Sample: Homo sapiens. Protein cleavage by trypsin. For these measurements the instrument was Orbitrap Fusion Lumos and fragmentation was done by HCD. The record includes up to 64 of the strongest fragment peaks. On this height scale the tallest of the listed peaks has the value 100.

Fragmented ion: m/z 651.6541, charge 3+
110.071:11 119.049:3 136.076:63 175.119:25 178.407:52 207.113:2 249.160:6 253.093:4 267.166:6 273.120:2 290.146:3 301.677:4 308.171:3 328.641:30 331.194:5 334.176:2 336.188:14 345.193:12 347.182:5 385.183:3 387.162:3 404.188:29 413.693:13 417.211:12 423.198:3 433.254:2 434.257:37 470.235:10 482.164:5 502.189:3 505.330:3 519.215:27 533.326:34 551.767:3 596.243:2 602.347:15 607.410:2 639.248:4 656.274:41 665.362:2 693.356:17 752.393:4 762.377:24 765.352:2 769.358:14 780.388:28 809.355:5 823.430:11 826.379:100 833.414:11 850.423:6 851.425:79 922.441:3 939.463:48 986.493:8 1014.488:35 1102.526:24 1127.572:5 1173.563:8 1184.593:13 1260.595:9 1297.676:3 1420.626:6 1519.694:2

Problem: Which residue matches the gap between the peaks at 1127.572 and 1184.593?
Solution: The step is 57.021; glycine (G) has residue mass 57.021 and matches it.

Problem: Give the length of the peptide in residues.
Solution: The peptide is 14 residues long.

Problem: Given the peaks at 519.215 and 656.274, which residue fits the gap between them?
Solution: That is a gap of 137.059, so it matches histidine (H) (residue mass 137.059).

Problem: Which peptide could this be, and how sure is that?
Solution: (+304.21)-EVC(+57.02)SAYLGLHDNDR
Probability correct: 99%

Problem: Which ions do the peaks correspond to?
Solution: 110.071: immonium H | 136.076: immonium Y | 175.119: y1 | 253.093: int. HD | 273.120: y2-NH3 | 290.146: y2 | 308.171: int. GLH | 328.641: y5++ | 334.176: int. YLG | 385.183: y6++ | 387.162: y3-NH3 | 404.188: y3 | 413.693: y7++ | 423.198: int. GLHD | 434.257: b1 | 470.235: y8++ | 482.164: int. HDND | 502.189: y4-NH3 | 505.330: a2 | 519.215: y4 | 533.326: b2 | 551.767: y9++ | 639.248: y5-NH3 | 656.274: y5 | 665.362: a3 | 693.356: b3 | 752.393: a4 | 762.377: b4-H2O | 769.358: y6 | 780.388: b4 | 809.355: y7-NH3 | 823.430: a5 | 826.379: y7 | 833.414: b5-H2O | 851.425: b5 | 922.441: y8-NH3 | 939.463: y8 | 986.493: a6 | 1014.488: b6 | 1102.526: y9 | 1127.572: b7 | 1173.563: y10 | 1184.593: b8 | 1260.595: y11 | 1297.676: b9 | 1420.626: y12 | 1519.694: y13

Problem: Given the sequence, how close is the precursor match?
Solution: The theoretical m/z is 651.6534, which gives an error of +1.1 ppm.

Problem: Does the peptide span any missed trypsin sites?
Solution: No.

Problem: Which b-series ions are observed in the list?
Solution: b1, b2, b3, b4, b5, b6, b7, b8 and b9.

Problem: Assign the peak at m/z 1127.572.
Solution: The signal at m/z 1127.572 is annotated b7: the first 7 residues (EVCSAYL), charge 1+.